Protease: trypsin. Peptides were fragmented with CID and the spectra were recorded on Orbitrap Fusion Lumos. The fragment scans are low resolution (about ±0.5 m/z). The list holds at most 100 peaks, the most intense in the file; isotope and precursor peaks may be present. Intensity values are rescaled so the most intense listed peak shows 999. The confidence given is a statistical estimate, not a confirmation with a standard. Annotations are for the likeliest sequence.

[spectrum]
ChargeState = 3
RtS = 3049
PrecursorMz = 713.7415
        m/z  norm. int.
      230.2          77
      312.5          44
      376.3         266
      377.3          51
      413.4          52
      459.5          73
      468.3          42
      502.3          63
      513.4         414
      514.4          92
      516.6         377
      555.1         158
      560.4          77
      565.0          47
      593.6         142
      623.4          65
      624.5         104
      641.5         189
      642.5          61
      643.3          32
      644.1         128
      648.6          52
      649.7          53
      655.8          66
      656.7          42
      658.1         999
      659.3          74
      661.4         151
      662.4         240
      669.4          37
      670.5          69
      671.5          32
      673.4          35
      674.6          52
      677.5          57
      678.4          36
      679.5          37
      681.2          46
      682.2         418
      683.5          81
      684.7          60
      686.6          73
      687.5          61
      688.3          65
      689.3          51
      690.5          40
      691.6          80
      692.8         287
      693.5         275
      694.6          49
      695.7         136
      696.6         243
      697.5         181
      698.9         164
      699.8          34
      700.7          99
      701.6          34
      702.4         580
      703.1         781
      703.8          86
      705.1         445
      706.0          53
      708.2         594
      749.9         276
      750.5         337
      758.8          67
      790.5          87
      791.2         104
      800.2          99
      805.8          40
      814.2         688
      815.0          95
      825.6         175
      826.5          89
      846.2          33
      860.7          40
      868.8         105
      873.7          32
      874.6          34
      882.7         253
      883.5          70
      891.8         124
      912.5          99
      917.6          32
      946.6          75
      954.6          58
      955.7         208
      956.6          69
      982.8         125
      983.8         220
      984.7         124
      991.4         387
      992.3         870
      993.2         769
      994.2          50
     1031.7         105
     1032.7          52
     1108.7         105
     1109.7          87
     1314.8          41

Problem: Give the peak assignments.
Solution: 376.3 -> y1, 513.4 -> y2, 641.5 -> y3, 825.6 -> y5, 954.6 -> y6, 1108.7 -> y8, 555.1 -> y8^2, 790.5 -> y10^2, 560.4 -> b3, 917.6 -> b4, 1031.7 -> b5, 516.6 -> b5^2, 593.6 -> b7^2, 1314.8 -> b8, 658.1 -> b8^2, 749.9 -> b10^2, 814.2 -> b11^2, 882.7 -> b12^2, 623.4 -> y3-H2O, 624.5 -> y3-NH3, 708.2 -> parent-H2O^3, 377.3 -> y1 isotope, 514.4 -> y2 isotope, 642.5 -> y3 isotope, 826.5 -> y5 isotope, 1032.7 -> b5 isotope, 1109.7 -> y8 isotope

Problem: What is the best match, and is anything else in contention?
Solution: [TMT6plex]-SNEK[TMT6plex]NPGELAQHK[TMT6plex]
Confidence in the match: firm, 99%

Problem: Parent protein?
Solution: Supervillin (SVIL, O95425), residues 1688 to 1700.

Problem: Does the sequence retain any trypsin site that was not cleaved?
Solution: Cleavage was missed after K4, for a total of 1.

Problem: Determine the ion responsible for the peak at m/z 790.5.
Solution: m/z 790.5: y10^2, the last 10 residues (KNPGELAQHK), charge 2+.

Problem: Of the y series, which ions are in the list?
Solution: y1, y2, y3, y5, y6, y8 and y10.